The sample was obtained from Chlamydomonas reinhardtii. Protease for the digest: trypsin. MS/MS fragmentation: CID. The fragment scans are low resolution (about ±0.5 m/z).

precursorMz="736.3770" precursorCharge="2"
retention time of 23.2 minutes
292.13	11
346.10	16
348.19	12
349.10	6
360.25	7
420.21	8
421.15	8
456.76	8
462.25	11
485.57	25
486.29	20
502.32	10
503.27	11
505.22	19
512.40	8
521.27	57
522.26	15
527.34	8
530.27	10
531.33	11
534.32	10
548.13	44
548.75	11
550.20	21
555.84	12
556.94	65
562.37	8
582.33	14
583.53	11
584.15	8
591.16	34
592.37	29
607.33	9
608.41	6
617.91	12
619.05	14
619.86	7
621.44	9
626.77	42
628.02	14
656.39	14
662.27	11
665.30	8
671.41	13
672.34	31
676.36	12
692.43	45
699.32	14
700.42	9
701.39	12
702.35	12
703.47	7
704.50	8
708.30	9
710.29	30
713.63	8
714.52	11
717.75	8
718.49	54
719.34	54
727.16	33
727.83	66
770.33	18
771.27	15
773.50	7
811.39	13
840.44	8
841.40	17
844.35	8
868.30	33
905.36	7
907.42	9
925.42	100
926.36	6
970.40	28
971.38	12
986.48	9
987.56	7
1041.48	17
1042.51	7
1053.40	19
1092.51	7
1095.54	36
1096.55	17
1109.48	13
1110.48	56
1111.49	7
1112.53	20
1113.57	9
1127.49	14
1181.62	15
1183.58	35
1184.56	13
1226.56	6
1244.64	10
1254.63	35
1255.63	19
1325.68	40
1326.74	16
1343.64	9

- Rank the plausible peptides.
  #1 AREEAAAAAEAAAAAK	0.99

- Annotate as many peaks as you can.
  - 360.25: y4
- 486.29: b4
- 502.32: y6
- 521.27: b11++
- 556.94: b12++
- 671.41: a7
- 699.32: b7
- 700.42: b7 iso1
- 702.35: y8
- 703.47: y8 iso1
- 727.16: precursor-H2O++
- 770.33: b8
- 773.50: y9
- 841.40: b9
- 844.35: y10
- 970.40: b10
- 971.38: b10 iso1
- 986.48: y12
- 987.56: y12 iso1
- 1041.48: b11
- 1042.51: b11 iso1
- 1095.54: b12-NH3
- 1096.55: b12-NH3 iso1
- 1112.53: b12
- 1113.57: b12 iso1
- 1183.58: b13
- 1184.56: b13 iso1
- 1244.64: y14
- 1254.63: b14
- 1255.63: b14 iso1
- 1325.68: b15
- 1326.74: b15 iso1

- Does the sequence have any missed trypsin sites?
  1 missed: after R2.

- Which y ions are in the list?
  y4, y6, y8, y9, y10, y12 and y14.

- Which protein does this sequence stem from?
  Vacuolar protein sorting-associated protein 54 (CHLRE_02g087551v5, A0A2K3E109), residues 1638 to 1653.